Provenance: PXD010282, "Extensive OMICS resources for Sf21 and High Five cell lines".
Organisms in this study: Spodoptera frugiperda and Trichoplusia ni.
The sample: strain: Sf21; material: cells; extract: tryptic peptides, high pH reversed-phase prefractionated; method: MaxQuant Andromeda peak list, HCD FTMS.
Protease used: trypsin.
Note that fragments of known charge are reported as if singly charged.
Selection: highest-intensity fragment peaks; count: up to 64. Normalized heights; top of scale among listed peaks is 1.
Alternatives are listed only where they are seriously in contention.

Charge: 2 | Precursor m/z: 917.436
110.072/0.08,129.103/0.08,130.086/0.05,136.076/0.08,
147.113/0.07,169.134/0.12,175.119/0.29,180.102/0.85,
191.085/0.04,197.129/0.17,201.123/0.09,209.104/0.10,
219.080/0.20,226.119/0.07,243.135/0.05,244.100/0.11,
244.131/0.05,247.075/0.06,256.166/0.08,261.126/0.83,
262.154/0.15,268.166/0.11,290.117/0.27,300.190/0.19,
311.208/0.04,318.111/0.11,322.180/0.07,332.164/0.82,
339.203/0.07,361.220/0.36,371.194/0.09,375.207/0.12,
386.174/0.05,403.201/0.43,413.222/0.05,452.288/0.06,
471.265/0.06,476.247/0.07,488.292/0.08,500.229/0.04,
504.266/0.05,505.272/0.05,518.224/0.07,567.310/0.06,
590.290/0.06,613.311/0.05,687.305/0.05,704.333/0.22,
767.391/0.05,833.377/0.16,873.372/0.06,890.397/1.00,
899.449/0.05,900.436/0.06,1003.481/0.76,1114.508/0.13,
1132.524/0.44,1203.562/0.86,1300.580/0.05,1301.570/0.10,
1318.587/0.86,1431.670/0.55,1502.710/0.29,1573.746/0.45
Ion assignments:
175.12: y1 +R
262.15: y2 +S
361.22: y3 +V
476.25: y4 +D
590.29: y5 +N
704.33: y6 +N
833.38: y7 +E
890.40: y8 +G
1003.48: y9 +I
1132.52: y10 +E
1203.56: y11 +A
1318.59: y12 +D
1431.67: y13 +L
1502.71: y14 +A
1573.75: y15 +A
261.13: b2 +LM[Oxidation]
332.16: b3 +A
403.20: b4 +A
687.31: y6-NH3
873.37: y8-NH3
1114.51: y10-H2O
1300.58: y12-H2O
1301.57: y12-NH3
197.13: b2-CH4SO
268.17: b3-CH4SO
339.20: b4-CH4SO
452.29: b5-CH4SO
567.31: b6-CH4SO
767.39: b8-CH4SO
375.21: a4
191.09: internal M[Oxidation]A-CO
219.08: internal M[Oxidation]A
243.14: internal EI
256.17: internal AAL
290.12: internal M[Oxidation]AA
371.19: internal AALD
First choice: LM[Oxidation]AALDAEIGENNDVSR
Match probability: 99%
Intensity explained: 79%
Measured neutral mass: 1832.857 Da
Order not shown by the fragments: L1-M2